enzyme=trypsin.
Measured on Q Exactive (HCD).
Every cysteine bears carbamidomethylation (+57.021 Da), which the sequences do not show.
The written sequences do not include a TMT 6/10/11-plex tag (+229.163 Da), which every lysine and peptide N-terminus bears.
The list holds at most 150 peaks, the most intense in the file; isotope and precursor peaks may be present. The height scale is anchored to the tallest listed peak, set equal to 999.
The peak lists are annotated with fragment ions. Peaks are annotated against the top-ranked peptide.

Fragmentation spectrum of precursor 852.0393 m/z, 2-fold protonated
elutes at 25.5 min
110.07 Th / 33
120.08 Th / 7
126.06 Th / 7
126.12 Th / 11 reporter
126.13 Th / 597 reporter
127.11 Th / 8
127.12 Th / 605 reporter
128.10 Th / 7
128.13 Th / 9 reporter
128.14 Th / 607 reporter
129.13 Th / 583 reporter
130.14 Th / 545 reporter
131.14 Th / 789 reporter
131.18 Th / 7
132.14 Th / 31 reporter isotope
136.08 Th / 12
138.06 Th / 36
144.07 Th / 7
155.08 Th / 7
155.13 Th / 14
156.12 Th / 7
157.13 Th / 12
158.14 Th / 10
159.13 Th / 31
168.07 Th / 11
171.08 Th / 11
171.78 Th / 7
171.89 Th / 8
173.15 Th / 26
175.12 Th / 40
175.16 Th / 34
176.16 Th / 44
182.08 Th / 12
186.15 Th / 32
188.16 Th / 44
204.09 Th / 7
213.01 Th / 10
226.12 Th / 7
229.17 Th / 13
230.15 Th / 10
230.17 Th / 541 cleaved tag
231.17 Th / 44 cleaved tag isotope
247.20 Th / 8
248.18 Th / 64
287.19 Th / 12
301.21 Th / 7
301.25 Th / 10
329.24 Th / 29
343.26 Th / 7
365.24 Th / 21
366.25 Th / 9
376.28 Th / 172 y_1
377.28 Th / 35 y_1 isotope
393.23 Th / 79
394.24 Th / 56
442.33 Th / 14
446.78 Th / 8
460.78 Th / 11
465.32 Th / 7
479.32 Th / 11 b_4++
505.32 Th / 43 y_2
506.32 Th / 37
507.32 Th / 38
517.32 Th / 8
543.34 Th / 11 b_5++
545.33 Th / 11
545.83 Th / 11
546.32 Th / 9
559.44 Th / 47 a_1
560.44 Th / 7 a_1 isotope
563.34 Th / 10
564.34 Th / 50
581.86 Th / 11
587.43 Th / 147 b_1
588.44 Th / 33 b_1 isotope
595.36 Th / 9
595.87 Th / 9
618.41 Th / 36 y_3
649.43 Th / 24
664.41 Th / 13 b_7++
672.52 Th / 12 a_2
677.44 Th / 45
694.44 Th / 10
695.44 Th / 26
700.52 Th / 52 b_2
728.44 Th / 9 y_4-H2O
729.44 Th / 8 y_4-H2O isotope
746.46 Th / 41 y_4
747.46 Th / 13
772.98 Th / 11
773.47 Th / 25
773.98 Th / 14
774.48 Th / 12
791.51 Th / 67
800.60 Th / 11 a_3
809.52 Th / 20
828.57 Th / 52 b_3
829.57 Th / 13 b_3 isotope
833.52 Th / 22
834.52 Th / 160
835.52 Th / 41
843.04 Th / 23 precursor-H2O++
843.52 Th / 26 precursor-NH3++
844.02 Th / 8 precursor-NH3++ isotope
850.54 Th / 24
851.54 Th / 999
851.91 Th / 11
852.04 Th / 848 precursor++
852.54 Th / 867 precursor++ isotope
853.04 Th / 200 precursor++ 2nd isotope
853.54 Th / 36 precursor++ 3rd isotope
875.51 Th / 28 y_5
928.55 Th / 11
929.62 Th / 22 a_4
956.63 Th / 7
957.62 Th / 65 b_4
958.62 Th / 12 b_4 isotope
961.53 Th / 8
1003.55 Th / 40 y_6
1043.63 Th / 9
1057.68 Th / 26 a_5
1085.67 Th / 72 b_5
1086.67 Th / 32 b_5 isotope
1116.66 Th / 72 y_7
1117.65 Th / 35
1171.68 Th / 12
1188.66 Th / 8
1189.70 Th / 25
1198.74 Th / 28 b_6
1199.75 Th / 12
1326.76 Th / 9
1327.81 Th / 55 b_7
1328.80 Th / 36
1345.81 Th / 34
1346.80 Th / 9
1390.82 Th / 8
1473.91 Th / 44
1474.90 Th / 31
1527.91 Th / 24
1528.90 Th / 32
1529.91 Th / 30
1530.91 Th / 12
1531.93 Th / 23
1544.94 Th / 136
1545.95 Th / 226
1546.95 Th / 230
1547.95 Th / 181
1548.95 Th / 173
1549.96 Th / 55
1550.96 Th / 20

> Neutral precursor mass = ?
It is 1702.064 Da, since (m/z − 1.00728) × 2 gives that value.

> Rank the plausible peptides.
{"KLQEQLEK": "99%"}

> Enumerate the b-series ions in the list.
b1, b2, b3, b4, b5, b6 and b7.

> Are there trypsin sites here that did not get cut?
1; cleavage was missed after K1.